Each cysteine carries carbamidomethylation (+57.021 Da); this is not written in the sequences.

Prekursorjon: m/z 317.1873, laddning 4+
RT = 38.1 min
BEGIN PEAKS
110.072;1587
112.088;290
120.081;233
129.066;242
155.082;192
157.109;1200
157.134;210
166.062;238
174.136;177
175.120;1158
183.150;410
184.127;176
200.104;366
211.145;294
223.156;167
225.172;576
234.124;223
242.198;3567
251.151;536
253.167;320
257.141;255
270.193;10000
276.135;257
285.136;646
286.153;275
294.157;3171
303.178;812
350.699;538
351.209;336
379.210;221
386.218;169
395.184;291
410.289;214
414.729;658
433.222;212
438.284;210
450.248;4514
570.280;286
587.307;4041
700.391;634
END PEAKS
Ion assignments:
110.07	Imm-H
112.09	Imm-R-NH3
120.08	Imm-F
129.07	int. AG
157.11	y1-H2O
175.12	y1
183.15	int. LP-CO
184.13	b3^2
200.10	int. AGA
211.15	int. LP
223.16	int. IH-CO
242.20	a2
251.15	int. IH
253.17	b2-NH3
257.14	int. HF-CO
270.19	b2
276.14	int. FQ
285.14	int. HF
286.15	y2-NH3
294.16	y4^2
303.18	y2
350.70	y5^2
379.21	int. GAIH
386.22	y6^2
410.29	a4
414.73	y7^2
433.22	y3-NH3
438.28	b4
450.25	y3
570.28	y4-NH3
587.31	y4
700.39	y5
Potential peptides:
  RLPAGAIHFQR | confident, 99%
Modifications: none; Chemical formula: C57H92N20O13; Cleavages seen: 9 of 10; Protein: Protein OS-9 (OS9, Q13438); Residues: 74-84; Species: Homo sapiens; Order not shown by the fragments: R1-L2

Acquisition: The origin of the sample is Homo sapiens. Peptide fragmentation: HCD.